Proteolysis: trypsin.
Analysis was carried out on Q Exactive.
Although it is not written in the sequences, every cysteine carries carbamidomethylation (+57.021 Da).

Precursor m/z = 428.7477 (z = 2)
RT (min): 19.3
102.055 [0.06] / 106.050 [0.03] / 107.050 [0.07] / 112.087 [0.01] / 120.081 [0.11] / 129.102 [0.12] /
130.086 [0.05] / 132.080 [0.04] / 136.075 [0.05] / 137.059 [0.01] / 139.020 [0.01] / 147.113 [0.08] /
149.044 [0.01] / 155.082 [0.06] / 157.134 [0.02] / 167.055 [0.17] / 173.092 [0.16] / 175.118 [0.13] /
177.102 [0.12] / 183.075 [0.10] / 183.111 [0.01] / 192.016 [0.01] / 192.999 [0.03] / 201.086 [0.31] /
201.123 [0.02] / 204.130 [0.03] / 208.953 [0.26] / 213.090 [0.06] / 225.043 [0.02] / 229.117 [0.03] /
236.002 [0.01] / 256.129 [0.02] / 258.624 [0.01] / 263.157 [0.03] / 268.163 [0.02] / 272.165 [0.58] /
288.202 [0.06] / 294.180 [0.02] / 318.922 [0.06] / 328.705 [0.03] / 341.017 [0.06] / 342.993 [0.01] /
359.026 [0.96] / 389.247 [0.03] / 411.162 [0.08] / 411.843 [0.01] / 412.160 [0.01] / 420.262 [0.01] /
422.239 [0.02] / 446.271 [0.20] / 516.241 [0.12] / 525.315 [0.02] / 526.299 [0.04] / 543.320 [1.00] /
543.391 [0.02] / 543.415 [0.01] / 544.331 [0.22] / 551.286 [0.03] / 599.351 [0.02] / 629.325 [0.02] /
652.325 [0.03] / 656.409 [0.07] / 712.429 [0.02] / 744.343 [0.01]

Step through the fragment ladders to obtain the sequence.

With a charge of 2+, the precursor at m/z 428.7477 amounts to 855.481 Da as a neutral molecule.

The y ladder begins at 19.018 (water plus a proton) and is read from the C-terminus:
y1 175.118: +156.100 = R
y2 288.202: +113.084 = L/I
y3 389.247: +101.045 = T
y4 446.271: +57.024 = G
y5 543.320: +97.049 = P
y6 656.409: +113.089 = L/I
Going from the last y ion to the whole peptide (MH+): 200.08 = possibly A + E (order not shown)

From these steps alone: <gap 200.08>LPGTLR. L is written for L/I.

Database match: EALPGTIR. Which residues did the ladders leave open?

EA accounts for the 200.08 gap (calc. 200.080).
Total: 855.481 Da calculated, 855.481 Da from the precursor.

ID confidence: very high
What each peak is:
543.32  y5
272.17  y5++
201.09  b2
446.27  y4
173.09  a2
175.12  y1
183.08  b2-H2O
656.41  y6
155.08  internal PG
102.06  a1
288.20  y2
526.30  y5-NH3
389.25  y3
263.16  y5-H2O++
328.71  y6++
551.29  b6-H2O
256.13  internal PGT
268.16  internal LPG
525.32  y5-H2O
112.09  Imm-R-NH3